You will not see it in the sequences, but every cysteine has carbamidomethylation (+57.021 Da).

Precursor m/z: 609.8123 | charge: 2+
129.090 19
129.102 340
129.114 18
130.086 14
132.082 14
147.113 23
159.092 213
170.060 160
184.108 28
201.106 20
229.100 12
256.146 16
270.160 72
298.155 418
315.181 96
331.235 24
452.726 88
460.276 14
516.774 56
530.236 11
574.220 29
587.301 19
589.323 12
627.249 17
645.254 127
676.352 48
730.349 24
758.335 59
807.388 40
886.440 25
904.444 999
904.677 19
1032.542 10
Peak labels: y1 at 147.113, y3 at 331.235, y4 at 460.276, y5 at 589.323, y6 at 676.352, y7 at 807.388, y8 at 904.444, y8²⁺ at 452.726, y9 at 1032.542, y9²⁺ at 516.774, b2 at 315.181, y1-H2O at 129.102, y1-NH3 at 130.086, y8-H2O at 886.440, b2-NH3 at 298.155, int. PM-CO at 201.106, int. PM at 229.100, int. PMSEE at 574.220, int. PMSEEA at 645.254, W immonium at 159.092
Sequence: WKPMSEEAIK (0.99)
Chemical formula: C55H87N13O16S; Calculated monoisotopic mass: 1217.6114 Da; Cleavages seen: 8 of 9; Residues the ladder does not order: A8-I9

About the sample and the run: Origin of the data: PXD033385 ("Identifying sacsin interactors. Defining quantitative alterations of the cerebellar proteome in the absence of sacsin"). Species in the dataset: Homo sapiens and Mus musculus. Recorded for this sample: strain: C57BL/6; material: cerebellum; genotype: wild type; extract: whole tissue lysate (8 M urea); method: Orbitrap Exploris 480. Peptides were produced with trypsin as the protease. Spectra were acquired by HCD fragmentation.